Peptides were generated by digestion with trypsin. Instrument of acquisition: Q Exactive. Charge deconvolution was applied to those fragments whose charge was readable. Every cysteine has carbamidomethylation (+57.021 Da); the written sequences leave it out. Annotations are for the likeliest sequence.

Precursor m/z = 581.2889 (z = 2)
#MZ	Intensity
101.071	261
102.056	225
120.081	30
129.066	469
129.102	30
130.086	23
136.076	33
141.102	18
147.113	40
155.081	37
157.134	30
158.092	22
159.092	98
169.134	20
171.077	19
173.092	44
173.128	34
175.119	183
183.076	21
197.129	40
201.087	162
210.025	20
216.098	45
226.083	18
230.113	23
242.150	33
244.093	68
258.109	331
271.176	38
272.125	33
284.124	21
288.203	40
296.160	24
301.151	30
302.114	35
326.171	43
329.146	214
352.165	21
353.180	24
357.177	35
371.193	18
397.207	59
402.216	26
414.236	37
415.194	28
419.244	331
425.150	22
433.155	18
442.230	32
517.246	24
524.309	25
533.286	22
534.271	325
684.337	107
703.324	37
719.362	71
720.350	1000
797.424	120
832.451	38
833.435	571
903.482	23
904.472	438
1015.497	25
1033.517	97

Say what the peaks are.
175.119 y(1) | 288.203 y(2) | 419.244 y(3) | 534.271 y(4) | 720.350 y(5) | 833.435 y(6) | 904.472 y(7) | 1033.517 y(8) | 129.066 b(2) | 258.109 b(3) | 329.146 b(4) | 442.230 b(5) | 158.092 y(1)-NH3 | 271.176 y(2)-NH3 | 402.216 y(3)-NH3 | 517.246 y(4)-NH3 | 703.324 y(5)-NH3 | 352.165 y(5)-NH3++ | 1015.497 y(8)-H2O | 101.071 a(2) | 230.113 a(3) | 301.151 a(4) | 414.236 a(5) | 173.092 internal AE-CO | 183.076 internal AE-H2O | 201.087 internal AE | 272.125 internal AEA | 302.114 internal WN[+0.9840] | 433.155 internal WN[+0.9840]M | 102.056 imm. E | 159.092 imm. W

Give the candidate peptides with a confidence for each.
GAEALWN[+0.9840]MLR
Estimated confidence: 0.99
Runners-up: none

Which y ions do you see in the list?
y1, y2, y3, y4, y5, y6, y7 and y8.

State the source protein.
Acetyl-CoA carboxylase, putative (Tb08.10K10.720, Q57YR7), residues 773 to 782.